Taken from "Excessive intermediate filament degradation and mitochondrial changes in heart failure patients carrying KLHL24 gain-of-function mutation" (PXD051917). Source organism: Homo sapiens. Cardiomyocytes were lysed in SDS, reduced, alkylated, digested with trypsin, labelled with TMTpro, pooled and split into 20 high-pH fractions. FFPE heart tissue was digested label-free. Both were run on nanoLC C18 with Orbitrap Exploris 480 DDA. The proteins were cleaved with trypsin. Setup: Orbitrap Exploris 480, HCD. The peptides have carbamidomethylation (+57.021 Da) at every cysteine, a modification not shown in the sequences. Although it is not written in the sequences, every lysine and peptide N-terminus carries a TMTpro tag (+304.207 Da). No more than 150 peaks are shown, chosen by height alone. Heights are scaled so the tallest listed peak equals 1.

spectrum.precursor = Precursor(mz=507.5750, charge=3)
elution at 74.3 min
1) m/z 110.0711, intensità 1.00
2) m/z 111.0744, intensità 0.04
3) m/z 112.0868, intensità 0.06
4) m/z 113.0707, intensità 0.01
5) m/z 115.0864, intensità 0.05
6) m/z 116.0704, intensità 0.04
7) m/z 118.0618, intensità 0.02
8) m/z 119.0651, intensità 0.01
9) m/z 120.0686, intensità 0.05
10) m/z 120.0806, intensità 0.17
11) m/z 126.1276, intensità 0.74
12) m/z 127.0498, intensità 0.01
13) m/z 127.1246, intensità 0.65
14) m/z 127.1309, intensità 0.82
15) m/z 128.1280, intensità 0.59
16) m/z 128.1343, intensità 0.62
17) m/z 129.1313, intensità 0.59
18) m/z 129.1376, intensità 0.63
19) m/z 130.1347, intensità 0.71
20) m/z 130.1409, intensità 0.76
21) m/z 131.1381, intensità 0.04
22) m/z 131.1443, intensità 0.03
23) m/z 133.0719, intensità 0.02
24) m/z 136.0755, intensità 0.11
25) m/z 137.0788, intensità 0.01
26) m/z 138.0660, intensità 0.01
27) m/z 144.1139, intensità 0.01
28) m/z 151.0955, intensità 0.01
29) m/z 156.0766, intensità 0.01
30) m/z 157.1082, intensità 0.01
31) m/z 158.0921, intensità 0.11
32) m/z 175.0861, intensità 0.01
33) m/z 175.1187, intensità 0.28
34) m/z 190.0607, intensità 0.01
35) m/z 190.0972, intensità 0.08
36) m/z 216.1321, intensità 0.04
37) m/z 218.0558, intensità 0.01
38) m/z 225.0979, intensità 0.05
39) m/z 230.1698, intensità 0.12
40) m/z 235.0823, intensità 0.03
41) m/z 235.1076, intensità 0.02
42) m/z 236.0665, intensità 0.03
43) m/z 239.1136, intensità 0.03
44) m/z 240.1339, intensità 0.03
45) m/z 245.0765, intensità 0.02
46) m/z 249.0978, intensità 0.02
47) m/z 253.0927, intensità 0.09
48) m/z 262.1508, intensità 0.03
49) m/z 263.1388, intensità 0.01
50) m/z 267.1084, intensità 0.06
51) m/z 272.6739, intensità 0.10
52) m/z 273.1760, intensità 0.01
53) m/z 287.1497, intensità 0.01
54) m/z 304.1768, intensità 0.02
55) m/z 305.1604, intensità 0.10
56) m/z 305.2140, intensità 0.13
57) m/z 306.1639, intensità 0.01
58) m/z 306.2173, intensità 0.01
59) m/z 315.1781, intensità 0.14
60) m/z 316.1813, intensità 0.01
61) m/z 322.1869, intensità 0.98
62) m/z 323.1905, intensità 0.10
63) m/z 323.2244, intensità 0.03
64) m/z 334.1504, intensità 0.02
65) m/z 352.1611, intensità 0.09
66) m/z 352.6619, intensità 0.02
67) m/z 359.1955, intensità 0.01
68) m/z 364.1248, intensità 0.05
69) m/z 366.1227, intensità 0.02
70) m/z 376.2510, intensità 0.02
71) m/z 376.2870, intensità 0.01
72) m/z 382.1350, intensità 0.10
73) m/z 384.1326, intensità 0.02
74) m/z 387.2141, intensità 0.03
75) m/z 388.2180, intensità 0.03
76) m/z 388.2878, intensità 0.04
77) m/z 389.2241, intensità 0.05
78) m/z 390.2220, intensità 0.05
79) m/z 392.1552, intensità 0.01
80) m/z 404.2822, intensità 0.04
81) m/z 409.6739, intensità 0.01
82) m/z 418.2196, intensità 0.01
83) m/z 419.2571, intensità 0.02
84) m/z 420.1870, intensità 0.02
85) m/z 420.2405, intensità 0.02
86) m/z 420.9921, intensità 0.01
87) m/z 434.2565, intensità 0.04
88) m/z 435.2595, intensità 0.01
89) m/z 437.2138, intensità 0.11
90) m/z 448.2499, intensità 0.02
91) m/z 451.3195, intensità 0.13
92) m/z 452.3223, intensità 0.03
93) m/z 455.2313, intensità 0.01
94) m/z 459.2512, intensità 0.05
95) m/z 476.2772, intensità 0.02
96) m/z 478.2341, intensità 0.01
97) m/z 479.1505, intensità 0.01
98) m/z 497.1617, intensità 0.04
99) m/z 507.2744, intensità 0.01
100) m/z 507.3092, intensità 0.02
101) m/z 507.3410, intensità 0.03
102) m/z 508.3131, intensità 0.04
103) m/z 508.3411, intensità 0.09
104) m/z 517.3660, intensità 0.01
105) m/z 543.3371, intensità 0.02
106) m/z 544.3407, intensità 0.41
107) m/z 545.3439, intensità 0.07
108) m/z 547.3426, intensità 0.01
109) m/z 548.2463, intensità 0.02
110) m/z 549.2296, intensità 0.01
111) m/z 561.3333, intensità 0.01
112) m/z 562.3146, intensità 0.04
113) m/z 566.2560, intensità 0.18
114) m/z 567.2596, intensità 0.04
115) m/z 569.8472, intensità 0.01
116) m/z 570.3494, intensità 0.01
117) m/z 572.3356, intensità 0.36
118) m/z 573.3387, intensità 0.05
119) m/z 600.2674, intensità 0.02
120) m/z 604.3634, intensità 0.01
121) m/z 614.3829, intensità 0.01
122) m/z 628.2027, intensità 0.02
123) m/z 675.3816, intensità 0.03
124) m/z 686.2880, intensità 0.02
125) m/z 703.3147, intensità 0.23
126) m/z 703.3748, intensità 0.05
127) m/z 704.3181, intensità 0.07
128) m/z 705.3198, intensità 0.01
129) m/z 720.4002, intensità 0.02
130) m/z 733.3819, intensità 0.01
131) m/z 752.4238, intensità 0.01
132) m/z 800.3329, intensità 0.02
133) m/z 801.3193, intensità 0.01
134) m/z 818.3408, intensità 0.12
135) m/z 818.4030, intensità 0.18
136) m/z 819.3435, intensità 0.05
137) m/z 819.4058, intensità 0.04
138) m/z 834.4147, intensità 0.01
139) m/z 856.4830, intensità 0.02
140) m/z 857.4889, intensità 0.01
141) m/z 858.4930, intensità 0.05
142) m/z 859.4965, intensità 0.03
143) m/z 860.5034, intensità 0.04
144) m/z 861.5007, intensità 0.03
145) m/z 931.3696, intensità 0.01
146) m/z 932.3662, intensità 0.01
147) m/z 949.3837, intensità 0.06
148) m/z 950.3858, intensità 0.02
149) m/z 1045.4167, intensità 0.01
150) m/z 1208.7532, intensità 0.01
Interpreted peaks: no ion series assigned
Call: none found